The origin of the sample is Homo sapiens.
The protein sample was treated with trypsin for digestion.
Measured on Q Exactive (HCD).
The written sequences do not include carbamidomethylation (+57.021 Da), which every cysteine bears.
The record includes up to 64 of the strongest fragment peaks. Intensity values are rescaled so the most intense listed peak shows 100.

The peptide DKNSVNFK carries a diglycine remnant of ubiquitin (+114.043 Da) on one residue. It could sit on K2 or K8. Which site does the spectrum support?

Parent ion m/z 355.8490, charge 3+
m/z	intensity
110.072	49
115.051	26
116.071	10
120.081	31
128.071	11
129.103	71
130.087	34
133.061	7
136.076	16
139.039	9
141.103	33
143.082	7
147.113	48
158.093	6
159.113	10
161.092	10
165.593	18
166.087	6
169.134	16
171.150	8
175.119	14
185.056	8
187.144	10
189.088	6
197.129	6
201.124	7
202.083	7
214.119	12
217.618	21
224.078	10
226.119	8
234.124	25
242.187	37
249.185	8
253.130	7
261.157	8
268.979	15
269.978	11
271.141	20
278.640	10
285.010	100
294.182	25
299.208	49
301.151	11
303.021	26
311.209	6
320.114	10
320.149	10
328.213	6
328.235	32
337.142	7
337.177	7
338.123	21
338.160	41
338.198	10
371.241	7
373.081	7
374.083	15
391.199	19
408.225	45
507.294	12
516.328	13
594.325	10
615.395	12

It is on K2, making the peptide DK[GG]NSVNFK. Ion evidence (y1 at 147.113, y2 at 294.182 and y4 at 507.294) fits K2, not K8.

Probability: 99%
Fragment assignments:
- 120.08: imm F
- 129.10: y1-18
- 130.09: y1-17
- 147.11: y1
- 294.18: y2
- 391.20: y3-17
- 408.23: y3
- 507.29: y4
- 594.33: y5